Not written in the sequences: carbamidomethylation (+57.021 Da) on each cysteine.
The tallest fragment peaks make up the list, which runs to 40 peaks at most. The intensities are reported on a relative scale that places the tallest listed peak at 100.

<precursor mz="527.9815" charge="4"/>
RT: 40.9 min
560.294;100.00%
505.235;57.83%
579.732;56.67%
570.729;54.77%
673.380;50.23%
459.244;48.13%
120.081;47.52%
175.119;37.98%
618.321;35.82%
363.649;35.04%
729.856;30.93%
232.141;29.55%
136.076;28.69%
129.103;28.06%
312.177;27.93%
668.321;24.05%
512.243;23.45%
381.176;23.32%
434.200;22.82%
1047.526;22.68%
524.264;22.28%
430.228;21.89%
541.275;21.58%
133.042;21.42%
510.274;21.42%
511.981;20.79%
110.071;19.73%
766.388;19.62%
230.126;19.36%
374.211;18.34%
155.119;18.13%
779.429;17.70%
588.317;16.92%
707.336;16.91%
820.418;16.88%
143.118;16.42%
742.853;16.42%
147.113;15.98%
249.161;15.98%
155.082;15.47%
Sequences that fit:
* PSQM[Oxidation]EHAMETMM[Oxidation]LTFHR 0.75
* PSQMEHAM[Oxidation]ETMM[Oxidation]LTFHR 0.15
Too few site-determining ions to place the modification firmly.
Organism: Rattus norvegicus
Peak annotations (top candidate): imm H 110.071 | imm F 120.081 | y1 175.119 | y3 2+ 230.126 | y2 312.177 | b6 2+ 363.649 | y3 459.244 | p-CH4SO 4+ 511.981 | y4 560.294 | b10-H2O 2+ 570.729 | b10 2+ 579.732 | y5 673.380 | y6 820.418

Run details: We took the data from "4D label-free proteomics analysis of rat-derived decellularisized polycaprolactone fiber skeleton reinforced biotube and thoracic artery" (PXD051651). Sample origin: Rattus norvegicus. Sample details: material: decellularized polycaprolactone fiber reinforced biotube. Protease used: trypsin. Spectra were acquired by HCD fragmentation; the instrument was Orbitrap Fusion.